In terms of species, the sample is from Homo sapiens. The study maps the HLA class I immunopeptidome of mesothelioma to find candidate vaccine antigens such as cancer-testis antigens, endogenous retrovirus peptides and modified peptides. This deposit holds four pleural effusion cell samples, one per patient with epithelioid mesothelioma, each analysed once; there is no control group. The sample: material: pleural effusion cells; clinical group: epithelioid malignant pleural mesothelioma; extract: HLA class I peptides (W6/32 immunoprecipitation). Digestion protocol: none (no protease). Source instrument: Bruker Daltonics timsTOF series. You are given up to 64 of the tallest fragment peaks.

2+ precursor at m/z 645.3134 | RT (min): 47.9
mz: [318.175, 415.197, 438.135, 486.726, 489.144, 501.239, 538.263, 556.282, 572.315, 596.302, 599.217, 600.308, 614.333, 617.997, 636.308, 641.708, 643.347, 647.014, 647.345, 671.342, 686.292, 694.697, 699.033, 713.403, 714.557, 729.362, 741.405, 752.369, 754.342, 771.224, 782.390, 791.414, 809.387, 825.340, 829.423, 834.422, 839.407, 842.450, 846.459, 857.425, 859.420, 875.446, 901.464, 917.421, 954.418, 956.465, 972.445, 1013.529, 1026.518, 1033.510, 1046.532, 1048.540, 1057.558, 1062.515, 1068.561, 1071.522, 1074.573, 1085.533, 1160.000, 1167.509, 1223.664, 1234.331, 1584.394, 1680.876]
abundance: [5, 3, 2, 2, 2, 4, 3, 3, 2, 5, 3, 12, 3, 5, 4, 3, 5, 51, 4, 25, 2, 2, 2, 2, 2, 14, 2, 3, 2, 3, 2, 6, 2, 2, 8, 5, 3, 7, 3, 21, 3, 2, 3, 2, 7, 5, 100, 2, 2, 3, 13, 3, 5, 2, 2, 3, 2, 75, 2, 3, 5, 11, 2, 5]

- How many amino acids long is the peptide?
  It has 10 residues.

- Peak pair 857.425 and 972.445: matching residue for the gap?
  gap=115.020; residue=aspartate (D); residue mass=115.027

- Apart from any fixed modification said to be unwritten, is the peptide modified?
  No modifications to list.

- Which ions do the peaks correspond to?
  318.175 y2 | 1046.532 y8 | 501.239 b4 | 600.308 b5 | 671.342 b6 | 857.425 b7 | 972.445 b8 | 486.726 b8++ | 1085.533 b9 | 415.197 y3-H2O | 839.407 b7-H2O | 572.315 a5 | 643.347 a6 | 829.423 a7 | 636.308 precursor-H2O++

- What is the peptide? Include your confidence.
  NETRVAWDLW 99%

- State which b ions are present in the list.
  b4, b5, b6, b7, b8 and b9.